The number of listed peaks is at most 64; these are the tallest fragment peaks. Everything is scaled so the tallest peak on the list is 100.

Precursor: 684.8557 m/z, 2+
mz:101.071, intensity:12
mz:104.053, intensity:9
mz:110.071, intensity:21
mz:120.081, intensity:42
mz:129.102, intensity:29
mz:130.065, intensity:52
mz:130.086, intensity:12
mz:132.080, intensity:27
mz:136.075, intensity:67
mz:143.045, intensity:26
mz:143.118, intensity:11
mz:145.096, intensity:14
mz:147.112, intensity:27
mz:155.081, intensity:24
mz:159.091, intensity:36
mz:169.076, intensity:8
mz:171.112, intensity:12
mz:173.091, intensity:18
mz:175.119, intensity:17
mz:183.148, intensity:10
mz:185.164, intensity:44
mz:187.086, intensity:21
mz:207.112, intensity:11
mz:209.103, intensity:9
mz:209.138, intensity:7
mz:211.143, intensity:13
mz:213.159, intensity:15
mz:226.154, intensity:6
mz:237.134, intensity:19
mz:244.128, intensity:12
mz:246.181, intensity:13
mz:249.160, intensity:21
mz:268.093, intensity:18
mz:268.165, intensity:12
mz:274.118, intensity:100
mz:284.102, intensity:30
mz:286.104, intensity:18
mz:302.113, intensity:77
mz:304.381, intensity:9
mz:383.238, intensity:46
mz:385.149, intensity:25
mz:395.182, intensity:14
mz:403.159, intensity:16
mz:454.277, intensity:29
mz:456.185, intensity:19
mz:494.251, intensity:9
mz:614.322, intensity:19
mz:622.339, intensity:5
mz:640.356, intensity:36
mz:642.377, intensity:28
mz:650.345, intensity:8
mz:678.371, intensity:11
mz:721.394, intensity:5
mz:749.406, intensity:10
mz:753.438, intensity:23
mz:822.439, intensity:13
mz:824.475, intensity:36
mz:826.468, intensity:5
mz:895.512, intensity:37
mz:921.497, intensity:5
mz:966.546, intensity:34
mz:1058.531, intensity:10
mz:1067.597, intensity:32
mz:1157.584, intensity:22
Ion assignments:
110.071: H immonium
129.102: y1-H2O
130.086: y1-NH3
145.096: internal TA-CO
147.112: y1
155.081: internal TA-H2O
159.091: W immonium
173.091: internal TA
209.103: internal AH
209.138: internal HV-CO
237.134: internal HV
244.128: internal TAA
246.181: y2
274.118: a2
284.102: b2-H2O
302.113: b2
383.238: y3
385.149: b3-H2O
395.182: internal WAH
403.159: b3
454.277: y4
456.185: b4-H2O
494.251: internal WAHV
640.356: y5
753.438: y6
824.475: y7
895.512: y8
966.546: y9
1067.597: y10
Ranked matches:
- DWTAAAIWAHVK | 0.99
Chemical formula: C65H93N17O16
Monoisotopic mass: 1367.6986 Da
Precursor error: -1.3 ppm
Intensity explained: 56%
Backbone bonds with an ion: 10 of 11
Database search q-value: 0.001

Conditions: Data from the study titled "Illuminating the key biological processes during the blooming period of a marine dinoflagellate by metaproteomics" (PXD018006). Taxonomy: Prorocentrum donghaiense. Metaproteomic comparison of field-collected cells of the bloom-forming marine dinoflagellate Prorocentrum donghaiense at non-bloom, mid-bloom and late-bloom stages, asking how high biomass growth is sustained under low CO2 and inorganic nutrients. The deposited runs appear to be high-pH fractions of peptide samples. Sample details: material: cells (field phytoplankton); setting: coastal sea, dinoflagellate bloom area; extract: tryptic peptides, high-pH reversed-phase fraction. The sample was digested using trypsin. The measurements used Q Exactive HF as the mass spectrometer and HCD for fragmentation.